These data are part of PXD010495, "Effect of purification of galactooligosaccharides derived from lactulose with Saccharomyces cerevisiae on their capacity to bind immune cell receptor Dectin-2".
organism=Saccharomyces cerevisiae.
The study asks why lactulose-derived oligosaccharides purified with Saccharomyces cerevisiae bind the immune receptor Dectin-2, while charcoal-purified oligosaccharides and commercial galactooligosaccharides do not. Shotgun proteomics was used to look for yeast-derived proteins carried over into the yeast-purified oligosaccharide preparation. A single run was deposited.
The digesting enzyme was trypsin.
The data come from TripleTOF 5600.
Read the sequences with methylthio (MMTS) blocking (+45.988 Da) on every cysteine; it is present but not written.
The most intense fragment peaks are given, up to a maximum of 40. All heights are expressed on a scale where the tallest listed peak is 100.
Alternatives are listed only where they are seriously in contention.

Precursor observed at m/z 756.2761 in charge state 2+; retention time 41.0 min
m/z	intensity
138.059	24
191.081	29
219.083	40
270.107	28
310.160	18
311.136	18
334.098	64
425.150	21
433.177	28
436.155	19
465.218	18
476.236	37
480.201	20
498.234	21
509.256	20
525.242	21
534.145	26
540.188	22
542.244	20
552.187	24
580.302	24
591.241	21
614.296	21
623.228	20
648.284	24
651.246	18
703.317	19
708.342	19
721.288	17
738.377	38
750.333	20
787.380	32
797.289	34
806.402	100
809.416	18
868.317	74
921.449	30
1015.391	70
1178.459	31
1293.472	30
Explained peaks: {"a2": 191.081, "b2": 219.083, "b3-CH4SO": 270.107, "y4": 476.236, "y6": 648.284, "y7": 797.289, "y8": 868.317, "y9": 1015.391, "y10": 1178.459, "y11": 1293.472}
Peptide: M[Oxidation]ADYFACGDDDVK - almost certain
Modified residues: oxidation on M1 | Calculated monoisotopic mass: 1510.5415 Da | Precursor mass error: -2.5 ppm | Backbone bonds with an ion: 7 of 12 | From protein: 1,3-beta-glucanosyltransferase (GAS1, A6ZN24) | Taxon: Saccharomyces cerevisiae